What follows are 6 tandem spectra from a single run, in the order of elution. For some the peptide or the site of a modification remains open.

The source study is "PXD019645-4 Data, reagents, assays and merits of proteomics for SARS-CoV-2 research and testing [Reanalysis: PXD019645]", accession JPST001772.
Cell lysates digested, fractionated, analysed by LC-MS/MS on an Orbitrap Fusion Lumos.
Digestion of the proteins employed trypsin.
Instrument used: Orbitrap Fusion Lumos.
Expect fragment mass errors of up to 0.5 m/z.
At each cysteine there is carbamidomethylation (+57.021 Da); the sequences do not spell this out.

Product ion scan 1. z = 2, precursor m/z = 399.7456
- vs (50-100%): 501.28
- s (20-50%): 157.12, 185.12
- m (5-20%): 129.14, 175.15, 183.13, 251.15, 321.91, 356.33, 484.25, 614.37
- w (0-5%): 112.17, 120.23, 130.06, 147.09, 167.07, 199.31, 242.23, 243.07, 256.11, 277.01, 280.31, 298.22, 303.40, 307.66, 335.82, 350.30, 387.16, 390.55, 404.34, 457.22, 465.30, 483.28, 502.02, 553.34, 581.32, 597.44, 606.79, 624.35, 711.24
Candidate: SPLPTKR [strong]
Matched intensity: 74%
Backbone bonds with an ion: 5 of 6
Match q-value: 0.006
Observed mass: 797.477 Da
Labelled peaks: a_2 or y_1-18 157.12; y_1 175.15; b_2 185.12; y_4^2 251.15; b_3-18 280.31; b_3 298.22; y_5^2 307.66; y_6^2 356.33; y_3 404.34; y_4-18 483.28; y_4-17 484.25; y_4 501.28; y_5 614.37; b_6 624.35

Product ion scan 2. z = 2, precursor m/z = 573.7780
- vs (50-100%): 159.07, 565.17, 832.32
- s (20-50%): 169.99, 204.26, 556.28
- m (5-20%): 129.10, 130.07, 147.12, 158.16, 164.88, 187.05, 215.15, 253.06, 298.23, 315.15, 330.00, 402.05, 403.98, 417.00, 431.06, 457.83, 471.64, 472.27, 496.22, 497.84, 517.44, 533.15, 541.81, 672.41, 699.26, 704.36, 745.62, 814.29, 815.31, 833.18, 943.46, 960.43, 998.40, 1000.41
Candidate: WQCNRPSAK [strong]
Matched intensity: 46%
Backbone bonds with an ion: 5 of 8
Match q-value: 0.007
Observed mass: 1145.541 Da
Labelled peaks: y_1-18 129.10; y_1-17 130.07; y_1 147.12; b_2-17 298.23; b_2 315.15; y_4 402.05; y_7^2 417.00; parent-18^2 565.17; y_6 672.41; y_7-17 815.31; y_7 832.32; y_7 isotope 833.18; y_8-17 943.46; y_8 960.43; b_8 1000.41

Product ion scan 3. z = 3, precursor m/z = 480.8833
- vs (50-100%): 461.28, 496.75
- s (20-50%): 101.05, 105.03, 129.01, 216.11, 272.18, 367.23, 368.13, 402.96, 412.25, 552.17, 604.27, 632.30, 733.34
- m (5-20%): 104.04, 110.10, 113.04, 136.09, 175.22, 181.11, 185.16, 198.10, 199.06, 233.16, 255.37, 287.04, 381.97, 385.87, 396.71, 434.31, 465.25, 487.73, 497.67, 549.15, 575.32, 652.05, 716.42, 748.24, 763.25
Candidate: unidentified
Observed mass: 1439.628 Da

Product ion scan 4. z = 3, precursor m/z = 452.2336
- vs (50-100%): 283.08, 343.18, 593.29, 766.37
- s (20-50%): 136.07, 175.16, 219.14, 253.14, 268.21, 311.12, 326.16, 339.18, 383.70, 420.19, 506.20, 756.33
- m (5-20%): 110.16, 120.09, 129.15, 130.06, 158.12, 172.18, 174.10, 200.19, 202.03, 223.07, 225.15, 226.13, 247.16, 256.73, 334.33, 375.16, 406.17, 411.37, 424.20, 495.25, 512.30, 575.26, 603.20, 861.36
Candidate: DHIKDSFHSLR [strong]
Matched intensity: 19%
Backbone bonds with an ion: 5 of 10
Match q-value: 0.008
Observed mass: 1353.679 Da
Labelled peaks: immonium H 110.16; immonium F 120.09; y_1-17 158.12; y_1 175.16; a_2 225.15; b_2 253.14; y_4^2 256.73; y_3 375.16; y_8^2 or y_4-17 495.25; y_4 512.30; y_7 861.36

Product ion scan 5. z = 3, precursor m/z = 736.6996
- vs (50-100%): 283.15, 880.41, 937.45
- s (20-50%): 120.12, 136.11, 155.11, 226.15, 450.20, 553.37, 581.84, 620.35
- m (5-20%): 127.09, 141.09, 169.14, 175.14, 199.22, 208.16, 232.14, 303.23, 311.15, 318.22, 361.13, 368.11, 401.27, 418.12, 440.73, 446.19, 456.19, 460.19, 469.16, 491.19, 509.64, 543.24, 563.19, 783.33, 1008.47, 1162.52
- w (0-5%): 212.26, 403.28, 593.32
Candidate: unidentified
Observed mass: 2207.077 Da

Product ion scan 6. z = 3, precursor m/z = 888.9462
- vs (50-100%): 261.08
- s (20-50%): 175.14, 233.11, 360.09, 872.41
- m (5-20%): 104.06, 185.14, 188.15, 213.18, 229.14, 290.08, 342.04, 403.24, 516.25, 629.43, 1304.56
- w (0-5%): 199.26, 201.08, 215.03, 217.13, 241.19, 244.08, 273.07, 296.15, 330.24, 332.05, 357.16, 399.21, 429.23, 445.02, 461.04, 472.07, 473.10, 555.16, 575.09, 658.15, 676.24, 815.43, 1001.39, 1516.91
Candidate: unknown
Observed mass: 2663.817 Da